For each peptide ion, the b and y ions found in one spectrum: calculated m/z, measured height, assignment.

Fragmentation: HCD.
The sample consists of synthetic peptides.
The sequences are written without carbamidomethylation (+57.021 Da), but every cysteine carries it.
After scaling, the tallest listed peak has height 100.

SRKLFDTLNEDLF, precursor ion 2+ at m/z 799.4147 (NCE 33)
166.086 30 y1
244.140 4 b2
279.170 61 y2
372.235 5 b3
374.211 10 b6(2+)
424.735 3 b7(2+)
481.277 6 b8(2+)
485.319 7 b4
538.298 11 b9(2+)
602.820 11 b10(2+)
632.388 10 b5
660.333 100 b11(2+)
716.875 10 b12(2+)
747.415 24 b6
848.462 7 b7
961.547 17 b8
1075.589 12 b9
1204.632 8 b10
1319.659 27 b11
1432.743 3 b12

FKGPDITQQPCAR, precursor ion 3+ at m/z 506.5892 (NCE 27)
175.119 2 y1
246.156 3 y2
252.123 21 y4(2+)
276.171 7 b2
380.205 5 b7(2+)
406.187 5 y3
430.245 2 b4
444.235 8 b8(2+)
503.239 100 y4
508.264 6 b9(2+)
545.272 6 b5
621.798 1 y11(2+)
631.298 23 y5
658.356 18 b6
685.846 3 y12(2+)
860.404 2 y7
887.462 12 b8
1015.521 4 b9

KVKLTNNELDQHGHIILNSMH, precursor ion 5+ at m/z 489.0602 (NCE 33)
156.077 100 y1
228.171 5 b2
287.117 14 y2
301.142 2 y5(2+)
356.266 2 b3
374.149 16 y3
399.745 2 b7(2+)
464.267 6 b8(2+)
469.350 3 b4
488.192 33 y4
511.266 2 y9(2+)
520.809 2 b9(2+)
538.950 26 b14(3+)
570.397 2 b5
576.644 3 b15(3+)
578.322 6 b10(2+)
579.795 3 y10(2+)
601.276 41 y5
684.440 2 b6
701.338 3 y12(2+)
710.881 2 b12(2+)
714.360 7 y6
739.392 9 b13(2+)
757.880 2 y13(2+)
798.483 1 b7
807.921 23 b14(2+)
827.444 2 y7
864.463 4 b15(2+)
927.526 2 b8